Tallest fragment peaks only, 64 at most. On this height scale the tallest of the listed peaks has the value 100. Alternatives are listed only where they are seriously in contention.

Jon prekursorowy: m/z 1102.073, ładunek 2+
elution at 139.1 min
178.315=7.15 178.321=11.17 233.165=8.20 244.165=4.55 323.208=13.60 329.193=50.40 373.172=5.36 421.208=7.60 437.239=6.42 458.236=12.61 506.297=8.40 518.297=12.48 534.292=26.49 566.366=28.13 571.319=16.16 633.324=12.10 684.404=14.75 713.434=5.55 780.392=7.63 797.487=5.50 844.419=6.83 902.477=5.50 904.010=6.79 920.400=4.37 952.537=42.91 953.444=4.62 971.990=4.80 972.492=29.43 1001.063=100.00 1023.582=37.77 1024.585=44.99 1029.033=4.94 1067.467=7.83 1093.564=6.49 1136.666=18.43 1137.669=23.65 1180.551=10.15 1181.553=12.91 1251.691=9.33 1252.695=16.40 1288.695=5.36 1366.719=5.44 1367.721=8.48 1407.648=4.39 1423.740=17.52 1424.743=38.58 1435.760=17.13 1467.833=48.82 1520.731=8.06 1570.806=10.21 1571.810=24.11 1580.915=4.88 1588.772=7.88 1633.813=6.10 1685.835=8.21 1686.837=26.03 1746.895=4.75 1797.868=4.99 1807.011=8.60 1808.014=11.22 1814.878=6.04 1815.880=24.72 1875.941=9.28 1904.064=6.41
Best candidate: FLKEDFGDDLPEIILEPGR (secure, 99%)
Modifications: none
Formula: C101H155N23O32
Matched intensity: 38%
Bond coverage: 14 of 18
Measured neutral mass: 2202.131 Da
Fragment annotation: 233.165 a2, 329.193 y3, 373.172 internal KED, 458.236 y4, 518.297 b4, 571.319 y5, 633.324 b5, 684.404 y6, 780.392 b6, 797.487 y7, 971.990 y17^2, 1023.582 y9, 1024.585 y9+i, 1067.467 b9, 1136.666 y10, 1137.669 y10+i, 1180.551 b10, 1181.553 b10+i, 1251.691 y11, 1366.719 y12, 1367.721 y12+i, 1423.740 y13, 1570.806 y14, 1685.835 y15, 1797.868 y16-17, 1814.878 y16

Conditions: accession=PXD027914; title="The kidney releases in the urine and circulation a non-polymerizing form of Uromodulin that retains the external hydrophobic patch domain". Sample conditions: organism: Homo sapiens; method: Orbitrap Fusion Lumos, trypsin digest, EThcD. Digestion protease: trypsin. The fragments were produced by HCD.